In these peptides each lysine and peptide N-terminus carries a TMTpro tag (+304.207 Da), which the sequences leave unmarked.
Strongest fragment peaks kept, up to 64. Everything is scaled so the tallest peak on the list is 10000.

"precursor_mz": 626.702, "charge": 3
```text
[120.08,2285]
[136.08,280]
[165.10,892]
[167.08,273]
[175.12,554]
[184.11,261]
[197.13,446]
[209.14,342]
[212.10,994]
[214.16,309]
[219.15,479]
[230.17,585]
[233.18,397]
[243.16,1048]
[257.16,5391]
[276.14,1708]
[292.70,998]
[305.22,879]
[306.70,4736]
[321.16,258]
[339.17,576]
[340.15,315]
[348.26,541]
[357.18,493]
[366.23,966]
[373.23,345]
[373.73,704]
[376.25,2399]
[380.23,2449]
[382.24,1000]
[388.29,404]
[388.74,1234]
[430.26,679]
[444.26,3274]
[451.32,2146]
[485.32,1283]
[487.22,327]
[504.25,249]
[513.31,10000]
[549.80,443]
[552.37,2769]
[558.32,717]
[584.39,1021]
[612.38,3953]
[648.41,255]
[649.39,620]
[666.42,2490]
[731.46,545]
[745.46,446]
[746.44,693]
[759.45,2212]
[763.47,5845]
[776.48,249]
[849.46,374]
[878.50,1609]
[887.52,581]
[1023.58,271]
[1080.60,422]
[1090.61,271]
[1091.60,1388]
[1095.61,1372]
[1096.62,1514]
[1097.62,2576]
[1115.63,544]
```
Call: AHVFQIDPNTK
Probability correct: 99%
Modifications: only the fixed ones; Molecular formula: C73[13C]14H138N18[15N]4O23; Theoretical neutral mass: 1877.0656 Da; Protein match: Homer protein homolog 1 (Homer1, Q9Z2Y3); Location: 11-21; Observed mass: 1877.084 Da
Marked peaks: 120.08 imm. F | 184.11 int(PN-CO) | 212.10 int(PN) | 257.16 b2++ | 276.14 int(FQ) | 305.22 whole tag | 306.70 b3++ | 348.26 a1 | 357.18 int(QID) | 373.23 y4-H2O++ | 373.73 y4-NH3++ | 376.25 b1 | 380.23 b4++ | 382.24 y4++ | 444.26 b5++ | 451.32 y1 | 485.32 a2 | 504.25 int(FQID) | 513.31 b2 | 549.80 b7-NH3++ | 552.37 y2 | 558.32 b7++ | 584.39 a3 | 612.38 b3 | 648.41 y3-H2O | 649.39 y3-NH3 | 666.42 y3 | 731.46 a4 | 745.46 y4-H2O | 746.44 y4-NH3 | 759.45 b4 | 763.47 y4 | 878.50 y5 | 887.52 b5 | 1097.62 b7-H2O | 1115.63 b7

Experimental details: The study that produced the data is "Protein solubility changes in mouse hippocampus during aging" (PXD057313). The sample was taken from Mus musculus. Recorded for this sample: run type: fraction series; material: hippocampus; fraction: 7. Cleaved with trypsin. Precursors were fragmented using HCD; instrument: Orbitrap Exploris 480.